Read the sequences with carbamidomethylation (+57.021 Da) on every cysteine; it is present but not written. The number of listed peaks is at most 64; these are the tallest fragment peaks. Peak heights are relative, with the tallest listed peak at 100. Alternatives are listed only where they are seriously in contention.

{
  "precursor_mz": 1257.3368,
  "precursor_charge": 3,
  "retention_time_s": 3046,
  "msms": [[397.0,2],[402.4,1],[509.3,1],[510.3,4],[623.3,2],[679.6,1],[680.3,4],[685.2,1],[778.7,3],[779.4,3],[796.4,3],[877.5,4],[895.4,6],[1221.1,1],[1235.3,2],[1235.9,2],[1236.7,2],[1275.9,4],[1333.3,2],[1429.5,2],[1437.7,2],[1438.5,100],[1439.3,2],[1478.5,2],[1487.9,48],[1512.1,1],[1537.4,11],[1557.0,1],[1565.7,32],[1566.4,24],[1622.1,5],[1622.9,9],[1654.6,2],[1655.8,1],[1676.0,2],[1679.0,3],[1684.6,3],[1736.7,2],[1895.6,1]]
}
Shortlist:
- QGLDLIGVVPLDQNVFEYDAYGKPLVQLPADSPAK	0.90
Mods: none
Calculated mass: 3768.9614 Da
Mass error: +7.2 ppm
Matched intensity: 79%
Cleavages seen: 11 of 34
Marked peaks: {"685.2": "y7", "1654.6": "y16", "1275.9": "y23^2", "1438.5": "y26^2", "1487.9": "y27^2", "1537.4": "y28^2", "1565.7": "y29^2", "1622.1": "y30^2", "1679.0": "y31^2", "1736.7": "y32^2", "796.4": "b8", "895.4": "b9", "1684.6": "b31^2", "510.3": "b5-NH3", "623.3": "b6-NH3", "680.3": "b7-NH3", "779.4": "b8-NH3", "877.5": "b9-H2O", "1655.8": "y16 M+1"}

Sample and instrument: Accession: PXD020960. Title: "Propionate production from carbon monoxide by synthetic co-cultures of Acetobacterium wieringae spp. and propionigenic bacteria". Organisms in this study: Acetobacterium wieringae and Anaerotignum neopropionicum DSM 3847. Proteolysis: trypsin. MS/MS on LTQ Orbitrap, fragmentation by CID. The fragment scans are low resolution (about ±0.5 m/z).